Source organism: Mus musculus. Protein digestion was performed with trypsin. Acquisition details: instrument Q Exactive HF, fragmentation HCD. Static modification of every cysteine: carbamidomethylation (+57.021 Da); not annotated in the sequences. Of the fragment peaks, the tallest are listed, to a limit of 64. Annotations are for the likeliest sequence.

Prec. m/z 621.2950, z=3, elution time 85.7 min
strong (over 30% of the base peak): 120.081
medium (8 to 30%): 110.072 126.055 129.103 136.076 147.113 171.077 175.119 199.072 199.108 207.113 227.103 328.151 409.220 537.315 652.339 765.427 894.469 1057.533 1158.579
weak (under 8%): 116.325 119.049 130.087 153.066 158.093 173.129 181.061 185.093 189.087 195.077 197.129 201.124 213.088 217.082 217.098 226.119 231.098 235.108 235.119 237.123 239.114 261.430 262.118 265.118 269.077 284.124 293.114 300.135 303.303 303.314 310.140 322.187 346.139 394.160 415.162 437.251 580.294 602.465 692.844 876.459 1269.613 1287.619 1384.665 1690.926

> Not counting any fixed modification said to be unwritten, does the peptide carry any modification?
No reportable modification.

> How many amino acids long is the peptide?
Peptide length = 15 residues.

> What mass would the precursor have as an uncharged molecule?
In daltons, 1860.863, from (m/z − 1.00728) × 3.

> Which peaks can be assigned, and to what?
175.119 → y1
322.187 → y2
409.220 → y3
537.315 → y4
652.339 → y5
765.427 → y6
894.469 → y7
1057.533 → y8
1158.579 → y9
1287.619 → y10
1384.665 → y11
692.844 → y11++
217.082 → b2
158.093 → y1-NH3
876.459 → y7-H2O
1269.613 → y10-H2O
199.072 → b2-H2O
346.139 → b3-H2O
189.087 → a2
199.108 → int. PE-CO
207.113 → int. SF-CO
213.088 → int. ET-H2O
217.098 → int. SF-H2O
227.103 → int. PE
231.098 → int. ET
235.108 → int. SF
237.123 → int. TY-CO
262.118 → int. FN
265.118 → int. TY
293.114 → int. YE
310.140 → int. PET-H2O
328.151 → int. PET
394.160 → int. ETY
120.081 → F immonium
136.076 → Y immonium

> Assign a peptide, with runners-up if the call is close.
ESFNPETYELDKSFR 99%

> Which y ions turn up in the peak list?
y1, y2, y3, y4, y5, y6, y7, y8, y9, y10 and y11.

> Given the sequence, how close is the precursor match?
The calculated m/z comes out at 621.2916, for an error of +5.5 ppm.